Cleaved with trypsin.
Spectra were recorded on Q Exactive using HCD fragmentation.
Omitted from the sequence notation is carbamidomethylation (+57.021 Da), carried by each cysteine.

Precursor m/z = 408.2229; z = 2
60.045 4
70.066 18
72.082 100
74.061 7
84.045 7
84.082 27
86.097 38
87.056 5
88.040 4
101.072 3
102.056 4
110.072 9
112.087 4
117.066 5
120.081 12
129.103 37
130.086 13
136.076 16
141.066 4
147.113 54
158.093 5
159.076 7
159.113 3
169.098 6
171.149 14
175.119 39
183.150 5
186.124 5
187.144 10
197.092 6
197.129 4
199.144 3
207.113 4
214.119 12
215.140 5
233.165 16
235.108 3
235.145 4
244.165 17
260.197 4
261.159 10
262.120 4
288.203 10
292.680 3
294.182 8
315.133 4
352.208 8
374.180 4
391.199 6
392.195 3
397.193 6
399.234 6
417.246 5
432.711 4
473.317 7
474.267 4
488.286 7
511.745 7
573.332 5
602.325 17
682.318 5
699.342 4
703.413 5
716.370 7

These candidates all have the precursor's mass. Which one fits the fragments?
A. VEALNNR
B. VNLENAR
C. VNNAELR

Choice C, VNNAELR. Count the b and y ions that match: 2 for A, 4 for B and 7 for C.

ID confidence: very high, 99%
Peak assignments:
175.119 → y1
288.203 → y2
417.246 → y3
488.286 → y4
602.325 → y5
716.370 → y6
214.119 → b2
158.093 → y1-NH3
399.234 → y3-H2O
699.342 → y6-NH3
197.092 → b2-NH3
186.124 → a2
315.133 → internal NAE
72.082 → imm(V)
84.045 → imm(E-H2O)
86.097 → imm(L/I)
87.056 → imm(N)
102.056 → imm(E)
112.087 → imm(R-NH3)